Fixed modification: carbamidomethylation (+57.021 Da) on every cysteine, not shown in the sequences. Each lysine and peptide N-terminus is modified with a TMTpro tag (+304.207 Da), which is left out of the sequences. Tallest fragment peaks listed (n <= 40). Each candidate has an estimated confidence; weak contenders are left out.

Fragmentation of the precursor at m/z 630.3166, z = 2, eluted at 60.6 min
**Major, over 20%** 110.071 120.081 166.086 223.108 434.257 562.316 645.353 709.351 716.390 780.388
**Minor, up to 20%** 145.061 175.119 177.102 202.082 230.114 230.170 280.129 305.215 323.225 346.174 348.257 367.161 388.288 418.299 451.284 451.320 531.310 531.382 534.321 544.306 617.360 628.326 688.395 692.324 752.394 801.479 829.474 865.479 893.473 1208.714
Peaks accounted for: Imm-F (120.081), internal-SG (145.061), y1 (166.086), internal-SGG (202.082), y2 (223.108), y3 (280.129), cleaved tag (305.215), y4 (367.161), b1 (434.257), a2 (534.321), b2-18 (544.306), b2 (562.316), b3-64 (645.353), b3-17 (692.324), b3 (709.351), b4-64 (716.390), a4 (752.394), b4 (780.388), b5-64 (829.474), a5 (865.479), b5 (893.473)
Plausible peptides:
#1 EQM[+15.9949]AISGGF (0.99)
Modified residues: oxidation on M3 | Calculated mass: 1258.6188 Da | Backbone bonds with an ion: 8 of 8 | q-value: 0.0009 | Protein: Synaptosomal-associated protein 25 (Snap25, P60881) | Species: Rattus norvegicus | Observed mass: 1258.619 Da | Peptide ends: one end was not made by the enzyme

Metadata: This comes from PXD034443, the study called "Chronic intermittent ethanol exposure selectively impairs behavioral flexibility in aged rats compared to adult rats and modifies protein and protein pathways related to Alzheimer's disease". The sample was taken from Rattus norvegicus. Experimental condition: material: hippocampus; time: aged (70 weeks old at start); tmt mix: ethanol gavage and water gavage rats; fraction: 14. Peptides were generated by digestion with trypsin. MS instrument: Q Exactive HF.